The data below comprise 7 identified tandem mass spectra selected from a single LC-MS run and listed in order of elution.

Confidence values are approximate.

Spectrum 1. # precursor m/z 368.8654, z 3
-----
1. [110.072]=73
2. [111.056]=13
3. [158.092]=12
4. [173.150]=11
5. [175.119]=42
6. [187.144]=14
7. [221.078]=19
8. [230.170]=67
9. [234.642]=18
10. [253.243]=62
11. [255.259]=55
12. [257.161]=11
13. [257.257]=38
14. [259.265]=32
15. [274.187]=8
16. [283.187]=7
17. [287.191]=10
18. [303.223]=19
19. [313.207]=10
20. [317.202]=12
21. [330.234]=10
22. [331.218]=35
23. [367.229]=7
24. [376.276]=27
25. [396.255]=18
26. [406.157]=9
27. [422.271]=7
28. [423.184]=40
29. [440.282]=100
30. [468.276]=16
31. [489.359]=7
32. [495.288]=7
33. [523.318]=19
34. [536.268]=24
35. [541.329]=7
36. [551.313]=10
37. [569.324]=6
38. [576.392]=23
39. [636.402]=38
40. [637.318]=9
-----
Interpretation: [+229.1629]-THTLC[+45.9877]VR
Probability: 0.90
Species: Pisum sativum
Ions assigned: [(175.119, "y1"), (274.187, "y2"), (423.184, "y3"), (536.268, "y4"), (637.318, "y5"), (331.218, "b1"), (468.276, "b2"), (234.642, "b2²⁺"), (569.324, "b3"), (158.092, "y1-NH3"), (257.161, "y2-NH3"), (406.157, "y3-NH3"), (551.313, "b3-H2O"), (303.223, "a1"), (440.282, "a2"), (541.329, "a3"), (110.072, "immonium H"), (230.170, "intact tag")]

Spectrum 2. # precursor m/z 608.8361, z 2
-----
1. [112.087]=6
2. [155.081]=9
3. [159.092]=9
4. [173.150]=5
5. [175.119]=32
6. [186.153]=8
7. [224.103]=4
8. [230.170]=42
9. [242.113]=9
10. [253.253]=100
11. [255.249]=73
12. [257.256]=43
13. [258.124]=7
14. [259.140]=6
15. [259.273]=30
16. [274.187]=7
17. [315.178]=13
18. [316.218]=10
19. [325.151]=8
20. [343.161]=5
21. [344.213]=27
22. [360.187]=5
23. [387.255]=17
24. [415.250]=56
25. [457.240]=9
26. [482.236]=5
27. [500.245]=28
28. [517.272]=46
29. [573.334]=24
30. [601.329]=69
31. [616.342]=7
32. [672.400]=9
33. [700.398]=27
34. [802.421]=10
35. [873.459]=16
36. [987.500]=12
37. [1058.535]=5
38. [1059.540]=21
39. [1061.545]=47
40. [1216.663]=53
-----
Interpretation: (+229.16)-NAWVPGSTR
Probability: 0.99
Modified residues: a TMT 6/10/11-plex tag on the N-terminus
Species: Pisum sativum
Ions assigned: [(175.119, "y1"), (517.272, "y5"), (259.140, "y5²⁺"), (616.342, "y6"), (802.421, "y7"), (873.459, "y8"), (344.213, "b1"), (415.250, "b2"), (601.329, "b3"), (700.398, "b4"), (500.245, "y5-NH3"), (316.218, "a1"), (387.255, "a2"), (573.334, "a3"), (672.400, "a4"), (1216.663, "p"), (155.081, "internal PG"), (224.103, "internal PGS-H2O"), (242.113, "internal PGS"), (258.124, "internal AW"), (343.161, "internal PGST"), (112.087, "immonium R-NH3"), (159.092, "immonium W"), (230.170, "intact tag")]

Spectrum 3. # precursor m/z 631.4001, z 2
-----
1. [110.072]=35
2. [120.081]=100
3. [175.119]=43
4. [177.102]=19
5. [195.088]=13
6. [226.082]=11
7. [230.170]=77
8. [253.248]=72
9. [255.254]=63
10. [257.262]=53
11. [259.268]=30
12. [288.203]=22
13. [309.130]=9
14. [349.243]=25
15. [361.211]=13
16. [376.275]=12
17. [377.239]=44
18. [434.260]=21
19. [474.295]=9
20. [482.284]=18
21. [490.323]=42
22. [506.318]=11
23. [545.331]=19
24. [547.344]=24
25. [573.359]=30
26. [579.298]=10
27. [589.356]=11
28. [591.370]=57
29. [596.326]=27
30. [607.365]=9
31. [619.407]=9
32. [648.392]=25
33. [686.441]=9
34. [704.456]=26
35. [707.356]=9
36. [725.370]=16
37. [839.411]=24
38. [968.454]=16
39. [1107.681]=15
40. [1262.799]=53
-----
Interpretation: (+229.16)-MLAVLEK(+229.16)
Probability: 0.90
Modified residues: a TMT 6/10/11-plex tag on the N-terminus and a TMT 6/10/11-plex tag on K7
Ions assigned: [(376.275, "y1"), (361.211, "b1"), (474.295, "b2"), (545.331, "b3"), (230.170, "intact tag")]

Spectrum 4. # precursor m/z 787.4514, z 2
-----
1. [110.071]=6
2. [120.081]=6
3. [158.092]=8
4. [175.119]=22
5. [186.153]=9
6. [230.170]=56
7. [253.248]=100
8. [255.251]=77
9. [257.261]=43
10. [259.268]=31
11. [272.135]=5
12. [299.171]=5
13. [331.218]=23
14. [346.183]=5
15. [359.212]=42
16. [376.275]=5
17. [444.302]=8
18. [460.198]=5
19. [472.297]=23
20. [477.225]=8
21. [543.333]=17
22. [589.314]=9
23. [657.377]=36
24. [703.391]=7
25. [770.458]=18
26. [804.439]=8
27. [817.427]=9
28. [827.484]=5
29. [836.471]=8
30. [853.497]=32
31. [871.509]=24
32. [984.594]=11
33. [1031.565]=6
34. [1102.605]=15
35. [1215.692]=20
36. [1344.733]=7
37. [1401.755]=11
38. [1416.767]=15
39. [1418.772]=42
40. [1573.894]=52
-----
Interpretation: (+229.16)-ELANLTLIMGNR
Probability: 0.99
Modified residues: a TMT 6/10/11-plex tag on the N-terminus
Ions assigned: [(175.119, "y1"), (346.183, "y3"), (477.225, "y4"), (703.391, "y6"), (804.439, "y7"), (1031.565, "y9"), (1102.605, "y10"), (1215.692, "y11"), (359.212, "b1"), (472.297, "b2"), (543.333, "b3"), (657.377, "b4"), (770.458, "b5"), (871.509, "b6"), (984.594, "b7"), (158.092, "y1-NH3"), (272.135, "y2-NH3"), (460.198, "y4-NH3"), (853.497, "b6-H2O"), (331.218, "a1"), (444.302, "a2"), (1573.894, "p"), (299.171, "internal LAN"), (230.170, "intact tag")]

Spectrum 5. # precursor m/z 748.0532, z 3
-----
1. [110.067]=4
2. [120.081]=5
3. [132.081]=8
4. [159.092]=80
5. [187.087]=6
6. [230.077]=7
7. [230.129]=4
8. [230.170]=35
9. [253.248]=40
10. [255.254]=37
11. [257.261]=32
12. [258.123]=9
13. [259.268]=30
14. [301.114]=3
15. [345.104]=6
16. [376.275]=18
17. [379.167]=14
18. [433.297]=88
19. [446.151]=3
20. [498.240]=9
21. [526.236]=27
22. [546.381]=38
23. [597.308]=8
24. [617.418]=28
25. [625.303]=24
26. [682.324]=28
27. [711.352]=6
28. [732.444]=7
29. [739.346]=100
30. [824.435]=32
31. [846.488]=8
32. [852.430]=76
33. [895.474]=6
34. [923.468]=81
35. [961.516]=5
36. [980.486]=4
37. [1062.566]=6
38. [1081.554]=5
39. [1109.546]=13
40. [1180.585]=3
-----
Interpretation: [+229.1629]-C[+45.9877]FVGGLAWATDNDALGK[+229.1629]
Probability: 0.90
Species: Pisum sativum
Ions assigned: [(376.275, "y1"), (433.297, "y2"), (546.381, "y3"), (617.418, "y4"), (732.444, "y5"), (846.488, "y6"), (961.516, "y7"), (1062.566, "y8"), (379.167, "b1"), (526.236, "b2"), (625.303, "b3"), (682.324, "b4"), (739.346, "b5"), (852.430, "b6"), (923.468, "b7"), (1109.546, "b8"), (1180.585, "b9"), (498.240, "a2"), (597.308, "a3"), (711.352, "a5"), (824.435, "a6"), (895.474, "a7"), (1081.554, "a8"), (230.077, "internal DN"), (230.129, "internal AW-CO"), (258.123, "internal AW"), (301.114, "internal NDA"), (345.104, "internal DND"), (446.151, "internal TDND"), (120.081, "immonium F"), (159.092, "immonium W"), (230.170, "intact tag")]

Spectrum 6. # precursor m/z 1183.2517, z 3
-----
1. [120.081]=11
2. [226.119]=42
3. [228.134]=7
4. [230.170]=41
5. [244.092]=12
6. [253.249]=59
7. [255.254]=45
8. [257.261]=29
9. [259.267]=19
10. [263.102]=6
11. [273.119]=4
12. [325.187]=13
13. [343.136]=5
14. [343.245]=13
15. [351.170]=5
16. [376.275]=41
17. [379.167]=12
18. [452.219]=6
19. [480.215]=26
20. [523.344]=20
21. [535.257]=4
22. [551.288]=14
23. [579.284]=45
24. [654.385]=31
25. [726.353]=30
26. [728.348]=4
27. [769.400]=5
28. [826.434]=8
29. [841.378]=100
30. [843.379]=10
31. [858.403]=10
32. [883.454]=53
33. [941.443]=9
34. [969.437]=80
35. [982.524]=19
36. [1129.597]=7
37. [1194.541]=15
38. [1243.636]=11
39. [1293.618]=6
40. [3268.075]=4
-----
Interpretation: [+229.1629]-C[+45.9877]TVFDQPQVVGNLTGNENLNFVGGDMFK[+229.1629]
Probability: 0.90
Ions assigned: [(376.275, "y1"), (523.344, "y2"), (654.385, "y3"), (826.434, "y5"), (883.454, "y6"), (982.524, "y7"), (1129.597, "y8"), (1243.636, "y9"), (379.167, "b1"), (480.215, "b2"), (579.284, "b3"), (726.353, "b4"), (841.378, "b5"), (969.437, "b6"), (1194.541, "b8"), (1293.618, "b9"), (351.170, "a1"), (452.219, "a2"), (551.288, "a3"), (941.443, "a6"), (226.119, "internal QP"), (228.134, "internal QV"), (244.092, "internal DQ"), (263.102, "internal FD"), (273.119, "internal TGN"), (325.187, "internal PQV"), (120.081, "immonium F"), (230.170, "intact tag")]

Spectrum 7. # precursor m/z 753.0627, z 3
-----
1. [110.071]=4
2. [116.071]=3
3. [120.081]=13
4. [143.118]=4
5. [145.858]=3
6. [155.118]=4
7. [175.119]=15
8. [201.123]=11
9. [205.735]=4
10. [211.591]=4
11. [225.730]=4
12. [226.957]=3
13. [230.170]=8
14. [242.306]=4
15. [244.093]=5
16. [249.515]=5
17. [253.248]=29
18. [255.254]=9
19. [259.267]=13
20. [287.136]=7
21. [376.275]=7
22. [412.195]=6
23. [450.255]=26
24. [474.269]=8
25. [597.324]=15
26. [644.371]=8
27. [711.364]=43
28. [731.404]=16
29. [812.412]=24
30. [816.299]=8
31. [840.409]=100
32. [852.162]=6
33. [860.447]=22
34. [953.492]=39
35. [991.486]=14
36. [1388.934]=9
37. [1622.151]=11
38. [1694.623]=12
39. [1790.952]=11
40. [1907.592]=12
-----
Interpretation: (+229.16)-GYFNELISLMESGLGLER
Probability: 0.99
Modified residues: a TMT 6/10/11-plex tag on the N-terminus
Species: Pisum sativum
Ions assigned: [(175.119, "y1"), (474.269, "y4"), (644.371, "y6"), (731.404, "y7"), (860.447, "y8"), (991.486, "y9"), (450.255, "b2"), (597.324, "b3"), (711.364, "b4"), (840.409, "b5"), (953.492, "b6"), (287.136, "y2-NH3"), (812.412, "a5"), (201.123, "internal IS"), (244.093, "internal NE"), (120.081, "immonium F"), (230.170, "intact tag")]

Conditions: This one is from Lathyrus oleraceus subsp. oleraceus. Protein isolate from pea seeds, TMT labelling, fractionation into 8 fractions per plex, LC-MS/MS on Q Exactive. Digestion was done with trypsin. Data were collected on Q Exactive.